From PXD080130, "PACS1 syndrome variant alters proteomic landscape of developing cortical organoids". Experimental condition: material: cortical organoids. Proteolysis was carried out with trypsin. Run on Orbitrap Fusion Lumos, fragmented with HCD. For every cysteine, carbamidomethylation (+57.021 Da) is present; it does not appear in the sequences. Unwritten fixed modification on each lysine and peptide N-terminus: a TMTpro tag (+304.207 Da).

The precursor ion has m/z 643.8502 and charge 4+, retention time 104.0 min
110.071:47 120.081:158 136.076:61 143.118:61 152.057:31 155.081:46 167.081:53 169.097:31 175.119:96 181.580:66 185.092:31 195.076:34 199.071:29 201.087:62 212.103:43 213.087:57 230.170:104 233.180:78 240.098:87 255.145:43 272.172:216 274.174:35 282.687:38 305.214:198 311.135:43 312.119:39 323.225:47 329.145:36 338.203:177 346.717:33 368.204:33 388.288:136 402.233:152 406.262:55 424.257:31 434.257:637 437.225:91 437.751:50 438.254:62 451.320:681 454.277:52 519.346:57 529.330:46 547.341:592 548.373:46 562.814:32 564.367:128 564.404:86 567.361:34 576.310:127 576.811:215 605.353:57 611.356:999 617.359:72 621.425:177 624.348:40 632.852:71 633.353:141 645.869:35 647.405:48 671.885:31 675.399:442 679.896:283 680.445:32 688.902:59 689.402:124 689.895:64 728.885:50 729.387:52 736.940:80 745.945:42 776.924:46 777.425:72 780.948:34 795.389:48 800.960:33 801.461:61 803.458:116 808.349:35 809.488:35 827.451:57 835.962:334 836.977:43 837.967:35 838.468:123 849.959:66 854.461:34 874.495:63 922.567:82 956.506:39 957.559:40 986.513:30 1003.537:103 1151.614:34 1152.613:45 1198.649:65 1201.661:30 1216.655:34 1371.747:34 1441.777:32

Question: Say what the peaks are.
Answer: y1+ +K at 451.320, y2+ +I at 564.404, y3+ +G at 621.425, y6+ +PGF at 922.567, y10++ at 728.885, b1+ +E at 434.257, b2+ +L at 547.341, b3+ +Q at 675.399, b4+ +Q at 803.458, b5+ +A at 874.495, b6+ +E at 1003.537, y10-H3PO4++ at 679.896, y12-H3PO4++ at 800.960, b2-H2O+ at 529.330, b6-NH3+ at 986.513, b11-H3PO4++ at 776.924, a1+ at 406.262, a2+ at 519.346, a3+ at 647.405, internal QAE-H2O at 311.135, internal QAE at 329.145, internal PNR at 368.204, imm. F at 120.081, intact tag at 305.214, y10++ isotope at 729.387, b11-H3PO4++ isotope at 777.425, y12-H3PO4++ isotope at 801.461

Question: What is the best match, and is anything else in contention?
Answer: ELQQAELPNRS[Phospho]PGFGIK
Reliability: confident
Next best: n/a

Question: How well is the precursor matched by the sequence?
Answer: The m/z should be 643.8500 in theory, so the error is +0.4 ppm.

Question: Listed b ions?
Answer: b1, b2, b3, b4, b5 and b6.

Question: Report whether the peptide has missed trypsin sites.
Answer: 1 (after R10).

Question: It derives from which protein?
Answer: Pre-mRNA-processing factor 40 homolog B (PRPF40B, Q6NWY9), residues 822 to 838.